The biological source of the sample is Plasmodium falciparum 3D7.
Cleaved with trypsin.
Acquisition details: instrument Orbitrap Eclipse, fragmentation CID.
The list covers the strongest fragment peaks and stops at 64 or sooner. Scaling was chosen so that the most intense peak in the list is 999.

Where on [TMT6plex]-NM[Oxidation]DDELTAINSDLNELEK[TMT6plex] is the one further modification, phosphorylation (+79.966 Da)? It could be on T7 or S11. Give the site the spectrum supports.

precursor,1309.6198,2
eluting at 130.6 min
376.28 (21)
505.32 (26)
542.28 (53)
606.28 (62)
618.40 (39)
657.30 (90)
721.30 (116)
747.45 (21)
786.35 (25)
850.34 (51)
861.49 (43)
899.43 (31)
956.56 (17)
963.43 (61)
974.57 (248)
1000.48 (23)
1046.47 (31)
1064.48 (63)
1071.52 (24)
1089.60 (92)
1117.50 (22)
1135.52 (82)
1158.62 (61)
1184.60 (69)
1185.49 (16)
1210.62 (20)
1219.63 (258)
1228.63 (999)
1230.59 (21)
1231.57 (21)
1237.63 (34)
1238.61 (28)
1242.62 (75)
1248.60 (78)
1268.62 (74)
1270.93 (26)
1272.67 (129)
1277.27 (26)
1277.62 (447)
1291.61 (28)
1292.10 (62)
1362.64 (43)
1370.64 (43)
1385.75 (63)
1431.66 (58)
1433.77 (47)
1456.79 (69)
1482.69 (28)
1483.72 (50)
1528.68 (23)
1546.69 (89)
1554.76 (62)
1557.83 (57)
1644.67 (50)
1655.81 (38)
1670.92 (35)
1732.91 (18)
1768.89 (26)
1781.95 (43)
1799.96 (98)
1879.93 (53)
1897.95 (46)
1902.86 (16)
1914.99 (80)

Modified at S11: [TMT6plex]-NM[Oxidation]DDELTAINS[Phospho]DLNELEK[TMT6plex]. Judged by b8 at 1135.52, b9 at 1248.60 and y11 at 1554.76, the fit is to S11 and not to T7.

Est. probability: 99%
Peak labels: 376.28 [y1], 505.32 [y2], 618.40 [y3], 747.45 [y4], 861.49 [y5], 974.57 [y6], 1089.60 [y7], 1370.64 [y9], 1483.72 [y10], 1554.76 [y11], 1655.81 [y12], 1768.89 [y13], 1897.95 [y14], 606.28 [b3], 721.30 [b4], 850.34 [b5], 963.43 [b6], 1064.48 [b7], 1135.52 [b8], 1248.60 [b9], 1362.64 [b10], 1644.67 [b12], 956.56 [y6-H2O], 1158.62 [y8-H3PO4], 1272.67 [y9-H3PO4], 1385.75 [y10-H3PO4], 1456.79 [y11-H3PO4], 1557.83 [y12-H3PO4], 1670.92 [y13-H3PO4], 1799.96 [y14-H3PO4], 1879.93 [y14-H2O], 1914.99 [y15-H3PO4], 542.28 [b3-CH4SO], 657.30 [b4-CH4SO], 786.35 [b5-CH4SO], 899.43 [b6-CH4SO], 1000.48 [b7-CH4SO], 1046.47 [b7-H2O], 1071.52 [b8-CH4SO], 1117.50 [b8-H2O], 1184.60 [b9-CH4SO], 1230.59 [b9-H2O], 1231.57 [b9-NH3], 1431.66 [b11-H3PO4], 1546.69 [b12-H3PO4], 1902.86 [b15-H3PO4], 1277.62 [p-CH4SO(2+)]